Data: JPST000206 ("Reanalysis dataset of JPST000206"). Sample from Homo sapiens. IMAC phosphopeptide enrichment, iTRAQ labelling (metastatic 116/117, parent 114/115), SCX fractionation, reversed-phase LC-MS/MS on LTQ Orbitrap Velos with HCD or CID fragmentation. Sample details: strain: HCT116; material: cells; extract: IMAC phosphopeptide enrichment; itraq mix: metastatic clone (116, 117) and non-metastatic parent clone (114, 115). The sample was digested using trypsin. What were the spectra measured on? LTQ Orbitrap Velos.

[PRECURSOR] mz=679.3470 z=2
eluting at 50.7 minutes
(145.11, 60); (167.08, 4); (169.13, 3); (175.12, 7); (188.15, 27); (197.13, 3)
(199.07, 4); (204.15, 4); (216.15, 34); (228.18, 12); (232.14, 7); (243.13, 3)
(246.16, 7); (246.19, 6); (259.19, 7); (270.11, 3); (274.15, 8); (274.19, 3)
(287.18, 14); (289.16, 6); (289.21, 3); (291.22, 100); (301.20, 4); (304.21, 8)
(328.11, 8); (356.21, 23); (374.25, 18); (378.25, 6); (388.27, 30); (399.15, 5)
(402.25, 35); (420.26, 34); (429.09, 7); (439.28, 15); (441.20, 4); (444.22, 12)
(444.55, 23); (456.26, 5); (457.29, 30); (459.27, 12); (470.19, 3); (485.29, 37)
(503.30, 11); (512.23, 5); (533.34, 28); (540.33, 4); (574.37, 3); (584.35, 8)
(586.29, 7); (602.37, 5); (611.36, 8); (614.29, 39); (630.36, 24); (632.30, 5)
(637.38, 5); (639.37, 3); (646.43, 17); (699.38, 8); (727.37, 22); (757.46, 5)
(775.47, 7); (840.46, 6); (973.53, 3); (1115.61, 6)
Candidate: (itraq4)-AAS(ph)EELLEK(itraq4) (prob. 99%)
Modifications: an iTRAQ 4-plex tag on the N-terminus, phosphorylation on S3 and an iTRAQ 4-plex tag on K9
Formula: C50[13C]6H97N12[15N]2O22P
Calculated mass: 1356.6781 Da
Precursor mass error: +1.0 ppm
Cleavages seen: 7 of 8
Protein: FYVE, RhoGEF and PH domain-containing protein 6 (FGD6, Q6ZV73)
Location: 513-521
Order taken from the database: S3-E4
Peak annotations: 291.22 is y1 | 420.26 is y2 | 533.34 is y3 | 646.43 is y4 | 775.47 is y5 | 216.15 is b1 | 287.18 is b2 | 274.19 is y1-NH3 | 402.25 is y2-H2O | 757.46 is y5-H2O | 973.53 is y7-H3PO4 | 356.21 is b3-H3PO4 | 614.29 is b5-H3PO4 | 727.37 is b6-H3PO4 | 840.46 is b7-H3PO4 | 188.15 is a1 | 259.19 is a2 | 630.36 is p-H3PO4++ | 243.13 is internal EL | 145.11 is whole tag